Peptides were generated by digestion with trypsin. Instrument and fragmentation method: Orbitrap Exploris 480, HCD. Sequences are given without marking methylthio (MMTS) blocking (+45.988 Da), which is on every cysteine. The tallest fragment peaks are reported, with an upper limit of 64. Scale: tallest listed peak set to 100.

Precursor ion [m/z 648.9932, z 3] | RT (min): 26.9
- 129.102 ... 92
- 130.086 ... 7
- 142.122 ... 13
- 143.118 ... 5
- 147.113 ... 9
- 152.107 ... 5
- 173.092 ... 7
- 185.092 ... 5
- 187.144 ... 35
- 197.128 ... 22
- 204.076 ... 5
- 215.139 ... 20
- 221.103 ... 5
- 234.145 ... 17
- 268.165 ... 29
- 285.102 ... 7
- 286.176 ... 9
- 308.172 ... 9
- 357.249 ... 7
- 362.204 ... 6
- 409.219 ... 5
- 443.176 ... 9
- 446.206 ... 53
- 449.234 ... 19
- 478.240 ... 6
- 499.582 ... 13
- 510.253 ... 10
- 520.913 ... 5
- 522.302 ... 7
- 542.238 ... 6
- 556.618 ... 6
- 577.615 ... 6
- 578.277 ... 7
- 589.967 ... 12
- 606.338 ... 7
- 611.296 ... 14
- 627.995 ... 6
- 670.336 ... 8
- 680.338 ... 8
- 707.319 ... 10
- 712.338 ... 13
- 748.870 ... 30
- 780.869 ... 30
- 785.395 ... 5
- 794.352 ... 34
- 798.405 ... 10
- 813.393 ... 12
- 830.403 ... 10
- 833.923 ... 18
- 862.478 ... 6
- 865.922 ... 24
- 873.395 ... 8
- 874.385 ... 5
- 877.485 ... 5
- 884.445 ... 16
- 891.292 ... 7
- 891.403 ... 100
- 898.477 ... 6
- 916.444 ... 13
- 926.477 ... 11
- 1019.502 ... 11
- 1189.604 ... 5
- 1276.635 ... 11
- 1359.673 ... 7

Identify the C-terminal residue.
Residue: lysine (K).

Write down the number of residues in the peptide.
Residues: 18.

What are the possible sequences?
ITAVHM(ox)SGLKPSEESQSK
P(correct): 99%

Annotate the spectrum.
129.102 y1-H2O | 130.086 y1-NH3 | 147.113 y1 | 173.092 y3-NH3++ | 185.092 int. PS | 187.144 a2 | 197.128 b2-H2O | 215.139 b2 | 234.145 y2 | 268.165 b3-H2O | 285.102 int. HM(ox) | 286.176 b3 | 308.172 int. AVH | 362.204 y3 | 409.219 int. TAVH | 443.176 int. PSEE | 446.206 y8++ | 449.234 y4 | 510.253 y9++ | 522.302 b5 | 577.615 y16+++ | 578.277 y5 | 611.296 y17+++ | 680.338 y13-CH4SO++ | 707.319 y6 | 712.338 y13++ | 748.870 b14++ | 780.869 y14++ | 785.395 a8 | 794.352 y7 | 798.405 y15-CH4SO++ | 813.393 b8 | 830.403 y15++ | 833.923 y16-CH4SO++ | 862.478 b9-CH4SO | 865.922 y16++ | 873.395 y8-H2O | 874.385 y8-NH3 | 884.445 y17-CH4SO++ | 891.403 y8 | 898.477 a9 | 916.444 y17++ | 926.477 b9 | 1019.502 y9 | 1189.604 y11 | 1276.635 y12 | 1359.673 y13-CH4SO